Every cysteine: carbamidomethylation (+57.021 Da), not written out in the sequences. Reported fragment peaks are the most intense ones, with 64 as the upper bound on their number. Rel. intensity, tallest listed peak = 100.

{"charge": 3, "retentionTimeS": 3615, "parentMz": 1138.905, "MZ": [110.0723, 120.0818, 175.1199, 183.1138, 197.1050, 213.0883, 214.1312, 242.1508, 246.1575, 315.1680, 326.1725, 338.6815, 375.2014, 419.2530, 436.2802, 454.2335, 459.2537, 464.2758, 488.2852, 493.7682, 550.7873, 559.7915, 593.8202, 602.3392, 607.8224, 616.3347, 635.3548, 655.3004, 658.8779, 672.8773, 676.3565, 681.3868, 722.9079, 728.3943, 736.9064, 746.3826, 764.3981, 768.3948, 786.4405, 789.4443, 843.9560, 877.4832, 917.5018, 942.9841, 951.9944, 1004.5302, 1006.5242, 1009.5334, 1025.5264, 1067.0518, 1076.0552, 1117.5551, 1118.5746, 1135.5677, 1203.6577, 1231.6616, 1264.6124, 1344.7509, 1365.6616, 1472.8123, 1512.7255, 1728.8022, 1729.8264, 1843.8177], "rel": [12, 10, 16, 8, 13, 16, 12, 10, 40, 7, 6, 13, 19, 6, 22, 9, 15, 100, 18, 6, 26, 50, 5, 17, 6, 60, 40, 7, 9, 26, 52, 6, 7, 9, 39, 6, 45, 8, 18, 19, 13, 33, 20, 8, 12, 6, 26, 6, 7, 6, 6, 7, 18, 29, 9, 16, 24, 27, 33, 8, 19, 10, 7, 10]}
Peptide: GRLHPDLQSNLLQVDSEFTEEEIEFLEAR
P(correct): 99%
Modifications: none; Chemical formula: C149H232N40O52; Theoretical neutral mass: 3413.6739 Da; From protein: Glutathione hydrolase 7 (GGT7, Q9UJ14); Position in protein: 594-622; Observed mass: 3413.693 Da; Order taken from the database: G1-R2, L3-H4, P5-D6, S16-E17
Assignments:
110.0723	imm(H)
120.0818	imm(F)
175.1199	y_1
197.1050	b_2-NH3
213.0883	int(PD)
214.1312	b_2
242.1508	int(LQ)
246.1575	y_2
315.1680	int(SNL)
326.1725	int(PDL)
338.6815	b_6²⁺
375.2014	y_3
436.2802	a_4
454.2335	int(PDLQ)
459.2537	b_8²⁺
464.2758	b_4
488.2852	y_4
493.7682	b_9-H2O²⁺
550.7873	b_10-H2O²⁺
559.7915	b_10²⁺
607.8224	b_11-NH3²⁺
616.3347	b_11²⁺
635.3548	y_5
672.8773	b_12²⁺
676.3565	b_6
728.3943	b_13-NH3²⁺
736.9064	b_13²⁺
746.3826	y_6-H2O
764.3981	y_6
786.4405	b_14²⁺
789.4443	b_7
843.9560	b_15²⁺
877.4832	y_7
917.5018	b_8
942.9841	b_17-H2O²⁺
951.9944	b_17²⁺
1004.5302	b_9
1006.5242	y_8
1025.5264	b_18²⁺
1067.0518	b_19-H2O²⁺
1076.0552	b_19²⁺
1117.5551	y_9-H2O
1118.5746	b_10
1135.5677	y_9
1231.6616	b_11
1264.6124	y_10
1344.7509	b_12
1365.6616	y_11
1472.8123	b_13
1512.7255	y_12
1728.8022	y_14

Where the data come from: organism=Homo sapiens. Cleavage enzyme: trypsin. Fragmentation was done with HCD.